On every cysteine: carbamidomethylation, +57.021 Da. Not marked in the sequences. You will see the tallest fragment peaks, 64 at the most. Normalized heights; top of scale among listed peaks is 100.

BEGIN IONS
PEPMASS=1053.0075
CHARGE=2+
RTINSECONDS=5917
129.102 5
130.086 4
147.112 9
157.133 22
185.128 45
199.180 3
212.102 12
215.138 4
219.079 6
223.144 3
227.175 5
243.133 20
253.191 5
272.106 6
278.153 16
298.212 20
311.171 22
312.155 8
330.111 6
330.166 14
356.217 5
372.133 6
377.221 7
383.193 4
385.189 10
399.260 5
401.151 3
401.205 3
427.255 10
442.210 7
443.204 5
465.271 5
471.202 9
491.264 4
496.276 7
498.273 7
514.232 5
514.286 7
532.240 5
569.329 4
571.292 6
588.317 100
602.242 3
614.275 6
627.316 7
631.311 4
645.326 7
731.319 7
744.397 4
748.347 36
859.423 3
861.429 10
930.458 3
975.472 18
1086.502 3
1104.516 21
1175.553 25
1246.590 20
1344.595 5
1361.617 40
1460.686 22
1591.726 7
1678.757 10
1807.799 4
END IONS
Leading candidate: ALLESMVDAAENLCPNVMK [99%]
Elemental formula: C88H149N23O30S3
Monoisotopic mass: 2104.0003 Da
Protein: F-actin-uncapping protein LRRC16A (CARMIL1, Q5VZK9)
Location: 777-795
Precursor neutral mass: 2104.000 Da
Identified fragments: 147.112 is y_1, 278.153 is y_2, 377.221 is y_3, 491.264 is y_4, 588.317 is y_5, 748.347 is y_6, 861.429 is y_7, 975.472 is y_8, 1104.516 is y_9, 1175.553 is y_10, 1246.590 is y_11, 1361.617 is y_12, 1460.686 is y_13, 1591.726 is y_14, 1678.757 is y_15, 1807.799 is y_16, 185.128 is b_2, 298.212 is b_3, 427.255 is b_4, 514.286 is b_5, 645.326 is b_6, 744.397 is b_7, 859.423 is b_8, 930.458 is b_9, 129.102 is y_1-H2O, 130.086 is y_1-NH3, 571.292 is y_5-NH3, 731.319 is y_6-NH3, 1086.502 is y_9-H2O, 1344.595 is y_12-NH3, 496.276 is b_5-H2O, 627.316 is b_6-H2O, 157.133 is a_2, 399.260 is a_4, 199.180 is int. LL-CO, 212.102 is int. PN, 215.138 is int. LE-CO, 219.079 is int. SM, 227.175 is int. LL, 243.133 is int. LE, 311.171 is int. PNV, 312.155 is int. LES-H2O, 330.166 is int. LES, 356.217 is int. LLE, 372.133 is int. CPN, 442.210 is int. PNVM, 471.202 is int. CPNV

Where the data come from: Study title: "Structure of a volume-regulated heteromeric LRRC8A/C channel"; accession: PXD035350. Species listed for the study: Homo sapiens and Mus musculus. Proteins were cut into peptides with trypsin. Acquisition instrument: Orbitrap Exploris 480.